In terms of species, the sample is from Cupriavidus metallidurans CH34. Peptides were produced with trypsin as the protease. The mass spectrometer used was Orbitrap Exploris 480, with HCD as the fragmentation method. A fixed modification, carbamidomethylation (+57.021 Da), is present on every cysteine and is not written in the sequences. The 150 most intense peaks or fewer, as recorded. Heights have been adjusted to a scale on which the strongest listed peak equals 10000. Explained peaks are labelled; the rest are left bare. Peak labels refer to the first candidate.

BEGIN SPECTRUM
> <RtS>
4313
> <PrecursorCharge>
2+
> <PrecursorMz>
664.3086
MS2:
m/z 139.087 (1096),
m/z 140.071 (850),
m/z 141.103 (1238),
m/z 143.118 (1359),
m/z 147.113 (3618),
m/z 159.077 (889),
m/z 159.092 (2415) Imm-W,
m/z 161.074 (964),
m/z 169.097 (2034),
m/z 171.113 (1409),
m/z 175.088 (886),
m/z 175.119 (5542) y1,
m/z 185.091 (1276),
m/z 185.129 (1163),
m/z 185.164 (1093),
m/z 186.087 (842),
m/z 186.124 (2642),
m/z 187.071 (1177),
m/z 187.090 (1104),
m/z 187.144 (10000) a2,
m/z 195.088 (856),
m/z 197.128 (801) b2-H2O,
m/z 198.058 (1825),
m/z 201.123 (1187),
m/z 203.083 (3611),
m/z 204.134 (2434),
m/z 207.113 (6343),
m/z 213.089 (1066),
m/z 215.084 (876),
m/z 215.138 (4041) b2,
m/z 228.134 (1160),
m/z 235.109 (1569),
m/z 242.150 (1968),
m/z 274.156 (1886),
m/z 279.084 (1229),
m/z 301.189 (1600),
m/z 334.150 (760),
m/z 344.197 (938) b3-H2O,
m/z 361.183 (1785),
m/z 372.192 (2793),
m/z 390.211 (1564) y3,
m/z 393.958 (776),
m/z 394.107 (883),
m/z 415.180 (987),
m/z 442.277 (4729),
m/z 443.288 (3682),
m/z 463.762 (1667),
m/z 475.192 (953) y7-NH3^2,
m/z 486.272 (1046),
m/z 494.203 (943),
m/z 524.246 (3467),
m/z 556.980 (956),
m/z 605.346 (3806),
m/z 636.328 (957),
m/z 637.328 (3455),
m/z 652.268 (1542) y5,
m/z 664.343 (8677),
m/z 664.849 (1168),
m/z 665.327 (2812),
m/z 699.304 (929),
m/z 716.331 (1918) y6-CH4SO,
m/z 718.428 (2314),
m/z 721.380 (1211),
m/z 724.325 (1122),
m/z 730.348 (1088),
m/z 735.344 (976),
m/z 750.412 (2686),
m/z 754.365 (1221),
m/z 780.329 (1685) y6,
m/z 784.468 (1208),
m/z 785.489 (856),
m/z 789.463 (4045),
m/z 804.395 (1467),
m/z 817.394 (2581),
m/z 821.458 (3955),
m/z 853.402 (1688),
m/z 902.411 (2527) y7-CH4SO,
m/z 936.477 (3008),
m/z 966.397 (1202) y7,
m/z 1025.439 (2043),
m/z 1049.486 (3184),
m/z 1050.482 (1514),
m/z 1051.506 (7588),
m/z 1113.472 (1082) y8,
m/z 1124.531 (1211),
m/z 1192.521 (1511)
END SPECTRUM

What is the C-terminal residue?
R, arginine.

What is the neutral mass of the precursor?
The neutral mass is 1326.603 Da, from (m/z − 1.00728) × 2.

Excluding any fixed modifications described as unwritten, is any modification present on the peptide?
Yes, modified as follows: oxidation on M6.

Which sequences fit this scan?
* TIFWQM[Oxidation]DQSR: 99%

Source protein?
Extracellular solute-binding, family 5 ABC-type transporter protein (Rmet_2496, Q1LKF3), residues 282 to 291.